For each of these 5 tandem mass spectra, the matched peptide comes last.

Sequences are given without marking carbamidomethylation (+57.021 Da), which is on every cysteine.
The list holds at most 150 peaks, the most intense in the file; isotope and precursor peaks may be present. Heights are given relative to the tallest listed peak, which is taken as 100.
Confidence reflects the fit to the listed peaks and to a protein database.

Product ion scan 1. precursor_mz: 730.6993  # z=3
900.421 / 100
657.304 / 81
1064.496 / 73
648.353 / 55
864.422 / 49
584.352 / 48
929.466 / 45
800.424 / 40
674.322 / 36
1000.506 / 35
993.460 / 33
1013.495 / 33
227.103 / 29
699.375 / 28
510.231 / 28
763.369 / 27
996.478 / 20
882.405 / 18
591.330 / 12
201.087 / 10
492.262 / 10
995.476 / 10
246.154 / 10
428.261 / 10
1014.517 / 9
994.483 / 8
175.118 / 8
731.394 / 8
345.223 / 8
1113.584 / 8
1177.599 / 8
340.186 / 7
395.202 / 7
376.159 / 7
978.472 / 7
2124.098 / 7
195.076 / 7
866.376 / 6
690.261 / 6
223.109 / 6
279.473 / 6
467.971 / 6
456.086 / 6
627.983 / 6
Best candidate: QGLNNFPEILAETDGVM(ox)VAR, probability 99%
Peak identities: 175.118 y1; 201.087 AE internal; 227.103 PE internal; 246.154 y2; 340.186 PEI internal; 345.223 y3; 376.159 NNF internal; 395.202 b4-H2O; 428.261 y4-CH4SO; 492.262 y4; 510.231 b5-NH3; 584.352 y6-CH4SO; 591.330 y5; 648.353 y6; 657.304 b6-NH3; 674.322 b6; 699.375 y7-CH4SO; 763.369 y7; 800.424 y8-CH4SO; 864.422 y8; 882.405 b8-H2O; 900.421 b8; 929.466 y9-CH4SO; 993.460 y9; 994.483 y18-NH3(2+); 995.476 b9-H2O; 996.478 b9-NH3; 1000.506 y10-CH4SO; 1013.495 b9; 1064.496 y10; 1113.584 y11-CH4SO; 1177.599 y11

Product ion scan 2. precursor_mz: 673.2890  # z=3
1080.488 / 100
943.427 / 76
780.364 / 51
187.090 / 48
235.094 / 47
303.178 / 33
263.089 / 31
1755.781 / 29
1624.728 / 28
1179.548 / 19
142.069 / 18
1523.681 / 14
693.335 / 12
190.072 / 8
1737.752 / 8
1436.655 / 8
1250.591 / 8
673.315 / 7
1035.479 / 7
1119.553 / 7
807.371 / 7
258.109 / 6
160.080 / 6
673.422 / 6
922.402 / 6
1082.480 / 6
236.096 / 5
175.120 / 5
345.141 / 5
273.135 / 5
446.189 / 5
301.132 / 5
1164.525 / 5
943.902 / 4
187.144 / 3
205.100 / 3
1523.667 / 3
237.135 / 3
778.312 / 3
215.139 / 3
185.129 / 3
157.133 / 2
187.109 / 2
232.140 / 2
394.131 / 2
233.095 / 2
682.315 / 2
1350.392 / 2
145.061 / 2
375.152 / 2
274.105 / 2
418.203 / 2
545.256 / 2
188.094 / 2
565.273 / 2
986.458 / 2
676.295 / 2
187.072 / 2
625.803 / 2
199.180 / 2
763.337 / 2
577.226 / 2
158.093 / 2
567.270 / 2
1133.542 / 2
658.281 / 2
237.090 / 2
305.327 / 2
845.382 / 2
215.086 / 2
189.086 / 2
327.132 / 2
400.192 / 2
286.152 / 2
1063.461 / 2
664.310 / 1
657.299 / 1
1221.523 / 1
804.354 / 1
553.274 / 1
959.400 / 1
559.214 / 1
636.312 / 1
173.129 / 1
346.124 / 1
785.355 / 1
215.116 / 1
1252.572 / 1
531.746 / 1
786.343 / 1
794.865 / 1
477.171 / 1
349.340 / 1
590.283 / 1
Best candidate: MMMTSGEAVHYSGAFDAGR, probability 99%
Peak identities: 145.061 SG internal; 158.093 y1-NH3; 175.120 y1; 187.072 GE internal; 189.086 TS internal; 205.100 MT-CO internal; 215.086 MT-H2O internal; 215.116 y2-NH3; 232.140 y2; 233.095 MT internal; 235.094 a2; 236.096 a2 M+1; 237.135 VH internal; 258.109 GEA internal; 263.089 b2; 273.135 HY-CO internal; 274.105 SGE internal; 286.152 y3-NH3; 301.132 HY internal; 303.178 y3; 345.141 SGEA internal; 375.152 TSGE internal; 394.131 b3; 400.192 y4-H2O; 418.203 y4; 477.171 b4-H2O; 531.746 y10-H2O(2+); 565.273 y5; 590.283 y11(2+); 625.803 y12(2+); 636.312 y6; 676.295 y7-NH3; 693.335 y7; 763.337 y8-NH3; 780.364 y8; 804.354 y16-NH3(2+); 943.427 y9; 943.902 y18(2+); 1063.461 y10-NH3; 1080.488 y10; 1179.548 y11; 1250.591 y12; 1436.655 y14; 1523.681 y15; 1624.728 y16; 1737.752 y17-H2O; 1755.781 y17

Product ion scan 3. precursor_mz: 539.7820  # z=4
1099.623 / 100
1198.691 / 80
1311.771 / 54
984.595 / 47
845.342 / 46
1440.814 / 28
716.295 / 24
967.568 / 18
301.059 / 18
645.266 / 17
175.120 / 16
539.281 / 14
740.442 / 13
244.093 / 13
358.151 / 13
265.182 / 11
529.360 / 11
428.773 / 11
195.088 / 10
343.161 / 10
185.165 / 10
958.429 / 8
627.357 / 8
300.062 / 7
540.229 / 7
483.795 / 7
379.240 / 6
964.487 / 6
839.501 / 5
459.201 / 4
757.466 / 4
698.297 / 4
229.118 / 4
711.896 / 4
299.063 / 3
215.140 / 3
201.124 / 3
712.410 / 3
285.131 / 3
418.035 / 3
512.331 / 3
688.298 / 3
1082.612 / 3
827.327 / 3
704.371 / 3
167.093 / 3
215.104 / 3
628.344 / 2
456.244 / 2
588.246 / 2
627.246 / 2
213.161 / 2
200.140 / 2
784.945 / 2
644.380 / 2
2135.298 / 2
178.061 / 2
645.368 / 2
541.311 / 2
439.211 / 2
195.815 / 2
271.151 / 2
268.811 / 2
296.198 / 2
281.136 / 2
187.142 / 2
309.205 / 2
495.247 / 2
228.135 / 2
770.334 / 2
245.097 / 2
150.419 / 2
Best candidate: GHYTEGAELVDQVLDVVRR, probability 99%
Peak identities: 167.093 a2; 175.120 y1; 185.165 LV-CO internal; 195.088 b2; 200.140 QV-CO internal; 201.124 LD-CO internal; 213.161 LV internal; 215.104 VD internal; 228.135 QV internal; 229.118 LD internal; 244.093 DQ internal; 245.097 DQ internal M+1; 265.182 y4(2+); 343.161 VDQ internal; 358.151 b3; 379.240 y6(2+); 428.773 y7(2+); 456.244 LVDQ internal; 459.201 b4; 483.795 y8-H2O(2+); 512.331 y4-NH3; 529.360 y4; 588.246 b5; 627.246 b6-H2O; 627.357 y5-NH3; 644.380 y5; 645.266 b6; 698.297 b7-H2O; 711.896 y12-H2O(2+); 712.410 y12-NH3(2+); 716.295 b7; 740.442 y6-NH3; 757.466 y6; 784.945 y14(2+); 827.327 b8-H2O; 839.501 y7-NH3; 845.342 b8; 958.429 b9; 967.568 y8-NH3; 984.595 y8; 1082.612 y9-NH3; 1099.623 y9; 1198.691 y10; 1311.771 y11; 1440.814 y12

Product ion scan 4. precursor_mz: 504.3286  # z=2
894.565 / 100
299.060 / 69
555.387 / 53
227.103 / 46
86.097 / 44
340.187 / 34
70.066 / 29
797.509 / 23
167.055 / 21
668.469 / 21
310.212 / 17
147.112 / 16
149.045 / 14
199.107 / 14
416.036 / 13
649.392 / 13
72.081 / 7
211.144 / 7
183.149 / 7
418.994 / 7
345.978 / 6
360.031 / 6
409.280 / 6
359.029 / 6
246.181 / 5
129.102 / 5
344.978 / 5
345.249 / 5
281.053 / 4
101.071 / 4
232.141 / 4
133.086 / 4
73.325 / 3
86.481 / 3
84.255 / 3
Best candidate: IPEIPLVVK, probability 99%
Peak identities: 70.066 imm. P; 72.081 imm. V; 86.097 imm. L/I; 129.102 y1-H2O; 147.112 y1; 183.149 a2; 199.107 PE-CO internal; 211.144 b2; 227.103 PE internal; 246.181 y2; 310.212 PLV internal; 340.187 b3; 345.249 y3; 409.280 PLVV internal; 555.387 y5; 649.392 PEIPLV internal; 668.469 y6; 797.509 y7; 894.565 y8

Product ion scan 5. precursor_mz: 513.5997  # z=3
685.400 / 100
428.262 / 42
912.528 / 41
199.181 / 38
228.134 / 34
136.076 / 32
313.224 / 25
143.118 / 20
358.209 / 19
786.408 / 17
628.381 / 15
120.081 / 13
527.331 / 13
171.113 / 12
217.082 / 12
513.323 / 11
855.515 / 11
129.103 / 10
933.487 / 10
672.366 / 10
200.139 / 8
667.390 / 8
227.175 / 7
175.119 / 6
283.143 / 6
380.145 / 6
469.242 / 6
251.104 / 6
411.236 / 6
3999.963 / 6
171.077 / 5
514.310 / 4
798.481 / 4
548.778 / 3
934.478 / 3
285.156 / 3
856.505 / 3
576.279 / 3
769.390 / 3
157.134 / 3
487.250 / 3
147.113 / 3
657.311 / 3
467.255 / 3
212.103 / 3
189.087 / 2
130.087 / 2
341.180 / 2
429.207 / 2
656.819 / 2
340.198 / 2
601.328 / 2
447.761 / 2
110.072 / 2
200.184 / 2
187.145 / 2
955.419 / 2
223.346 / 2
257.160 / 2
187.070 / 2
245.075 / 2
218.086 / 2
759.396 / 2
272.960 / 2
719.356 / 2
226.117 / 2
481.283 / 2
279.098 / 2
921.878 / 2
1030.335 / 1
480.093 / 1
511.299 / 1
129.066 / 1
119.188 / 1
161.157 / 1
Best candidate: LITDYFNGKEPNK, probability 99%
Peak identities: 120.081 imm. F; 129.103 y1-H2O; 130.087 y1-NH3; 136.076 imm. Y; 147.113 y1; 199.181 a2; 200.184 a2 M+1; 227.175 b2; 340.198 y3-H2O; 341.180 y3-NH3; 358.209 y3; 380.145 TDY internal; 429.207 NGKE internal; 469.242 y4-H2O; 487.250 y4; 548.778 y9(2+); 656.819 y11(2+); 672.366 y6; 769.390 y7-NH3; 786.408 y7; 933.487 y8

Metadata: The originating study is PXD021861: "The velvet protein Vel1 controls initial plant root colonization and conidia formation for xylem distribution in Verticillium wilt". Sample source (organism): Verticillium dahliae JR2. Cleavage enzyme: trypsin. Analysis was carried out on Q Exactive HF. These are deconvoluted peaks, so an ion of higher charge, the precursor included, can appear at its 1+ m/z.